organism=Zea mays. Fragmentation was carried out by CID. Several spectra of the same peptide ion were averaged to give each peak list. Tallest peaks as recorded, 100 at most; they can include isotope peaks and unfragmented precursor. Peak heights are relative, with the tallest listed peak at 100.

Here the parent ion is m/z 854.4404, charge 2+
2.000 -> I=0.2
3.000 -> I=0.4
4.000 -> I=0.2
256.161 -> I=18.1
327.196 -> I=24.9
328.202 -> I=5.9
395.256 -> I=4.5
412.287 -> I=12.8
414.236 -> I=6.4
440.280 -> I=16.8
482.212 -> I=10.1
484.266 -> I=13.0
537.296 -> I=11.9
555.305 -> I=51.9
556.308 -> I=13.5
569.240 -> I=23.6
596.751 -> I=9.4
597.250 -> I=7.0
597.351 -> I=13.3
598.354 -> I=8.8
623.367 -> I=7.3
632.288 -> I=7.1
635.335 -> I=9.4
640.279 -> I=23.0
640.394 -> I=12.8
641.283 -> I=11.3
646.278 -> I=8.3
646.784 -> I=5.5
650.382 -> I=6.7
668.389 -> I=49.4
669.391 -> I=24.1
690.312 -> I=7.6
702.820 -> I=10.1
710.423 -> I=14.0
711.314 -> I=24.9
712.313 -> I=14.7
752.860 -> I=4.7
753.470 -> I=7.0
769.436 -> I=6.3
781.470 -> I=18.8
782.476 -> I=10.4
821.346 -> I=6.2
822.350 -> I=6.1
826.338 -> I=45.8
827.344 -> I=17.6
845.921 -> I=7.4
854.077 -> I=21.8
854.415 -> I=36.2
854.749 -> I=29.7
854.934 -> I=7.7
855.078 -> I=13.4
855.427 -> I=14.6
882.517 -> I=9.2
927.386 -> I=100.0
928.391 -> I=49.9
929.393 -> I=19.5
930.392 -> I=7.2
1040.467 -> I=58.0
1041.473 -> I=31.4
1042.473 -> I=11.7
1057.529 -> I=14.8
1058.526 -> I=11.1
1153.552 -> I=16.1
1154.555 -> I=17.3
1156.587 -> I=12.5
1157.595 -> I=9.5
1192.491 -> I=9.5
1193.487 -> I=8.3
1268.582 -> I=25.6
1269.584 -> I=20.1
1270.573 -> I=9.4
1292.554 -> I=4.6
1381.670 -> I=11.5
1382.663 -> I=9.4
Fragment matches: 482.212 -> y3 +FC[+57.0215]R, 569.240 -> y4 +S, 640.279 -> y5 +A, 711.314 -> y6 +A, 826.338 -> y7 +D, 927.386 -> y8 +T, 1040.467 -> y9 +L, 1153.552 -> y10 +L, 1268.582 -> y11 +D, 1381.670 -> y12 +L, 256.161 -> b3 +AAL, 327.196 -> b4 +A, 440.280 -> b5 +L, 555.305 -> b6 +D, 668.389 -> b7 +L, 781.470 -> b8 +L, 882.517 -> b9 +T, 537.296 -> b6-H2O, 650.382 -> b7-H2O, 412.287 -> a5, 640.394 -> a7, 753.470 -> a8, 845.921 -> precursor-NH3 2+, 328.202 -> b4 13C, 556.308 -> b6 13C, 641.283 -> y5 13C, 669.391 -> b7 13C, 712.313 -> y6 13C, 782.476 -> b8 13C, 827.344 -> y7 13C, 928.391 -> y8 13C, 929.393 -> y8 13C2, 930.392 -> y8 13C3, 1041.473 -> y9 13C, 1042.473 -> y9 13C2, 1154.555 -> y10 13C, 1269.584 -> y11 13C, 1270.573 -> y11 13C2, 1382.663 -> y12 13C
Call: AALALDLLTDAASFC[+57.0215]R
Certainty: 99%
Close rivals: none found
PTMs: carbamidomethylation on C15 | Formula: C74H122N20O24S | Theoretical neutral mass: 1706.8662 Da | Share of listed intensity explained: 71% | Residues the ladder does not order: A1-L3, F14-R16